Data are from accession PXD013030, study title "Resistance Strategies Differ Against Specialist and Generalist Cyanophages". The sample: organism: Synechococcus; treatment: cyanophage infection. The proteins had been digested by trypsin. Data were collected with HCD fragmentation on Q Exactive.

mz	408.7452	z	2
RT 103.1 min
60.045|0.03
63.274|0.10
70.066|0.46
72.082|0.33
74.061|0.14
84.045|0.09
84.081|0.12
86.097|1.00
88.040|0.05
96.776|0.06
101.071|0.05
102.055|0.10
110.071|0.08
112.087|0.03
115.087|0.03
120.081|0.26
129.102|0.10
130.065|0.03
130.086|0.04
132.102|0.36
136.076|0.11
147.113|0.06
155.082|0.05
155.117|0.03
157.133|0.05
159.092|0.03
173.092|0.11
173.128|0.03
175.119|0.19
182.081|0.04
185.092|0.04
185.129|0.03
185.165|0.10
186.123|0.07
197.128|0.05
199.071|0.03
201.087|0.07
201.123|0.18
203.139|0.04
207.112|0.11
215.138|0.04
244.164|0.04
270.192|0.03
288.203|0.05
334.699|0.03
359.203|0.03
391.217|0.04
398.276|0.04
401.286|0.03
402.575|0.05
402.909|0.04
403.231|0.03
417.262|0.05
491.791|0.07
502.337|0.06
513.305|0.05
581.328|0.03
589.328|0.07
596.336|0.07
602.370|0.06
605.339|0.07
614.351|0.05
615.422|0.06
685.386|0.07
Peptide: KGLVDTAL
Chance of being right: 0.99
Mods: none | Formula: C36H65N9O12 | Theoretical neutral mass: 815.4753 Da | Mass error: +0.7 ppm | Share of listed intensity explained: 40% | Bonds covered: 5 of 7 | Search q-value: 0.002 | Neutral mass: 815.476 Da | Cleavage: one end was not made by the enzyme | Residues whose order the peaks leave open: K1-G2, L3-V4
Peak annotations: 72.082 (imm(V)), 74.061 (imm(T)), 84.081 (imm(K-NH3)), 86.097 (imm(L/I)), 88.040 (imm(D)), 132.102 (y1), 185.129 (y2-H2O), 186.123 (b2), 203.139 (y2), 398.276 (b4), 513.305 (b5), 596.336 (b6-H2O), 614.351 (b6), 685.386 (b7)